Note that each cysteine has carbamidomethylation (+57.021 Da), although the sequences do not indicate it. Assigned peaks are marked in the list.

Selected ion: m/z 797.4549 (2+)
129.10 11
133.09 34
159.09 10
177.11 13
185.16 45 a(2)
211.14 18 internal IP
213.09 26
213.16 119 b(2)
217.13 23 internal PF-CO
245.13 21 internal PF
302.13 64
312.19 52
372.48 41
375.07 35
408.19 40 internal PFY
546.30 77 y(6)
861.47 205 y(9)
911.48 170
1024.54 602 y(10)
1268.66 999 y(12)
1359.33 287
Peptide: VLIPFYTTIASAAAR
Estimated confidence: 0.90
Next best: none found
Monoisotopic mass: 1592.8926 Da
Mass error: +1.6 ppm
Matched intensity: 74%
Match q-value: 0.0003
Taxon: Chlamydomonas reinhardtii
Observed mass: 1592.895 Da
Residues the ladder does not order: V1-L2, P4-F5, T7-I9, A10-R15

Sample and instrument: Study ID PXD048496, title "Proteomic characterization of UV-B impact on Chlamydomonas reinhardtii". The analysed material came from Chlamydomonas reinhardtii. Sample conditions: material: cells, membrane-enriched pellet; treatment: UV-B; time: 16 h; medium: High Salt Medium. The enzyme used for digestion was trypsin. The mass spectrometer was Q Exactive HF.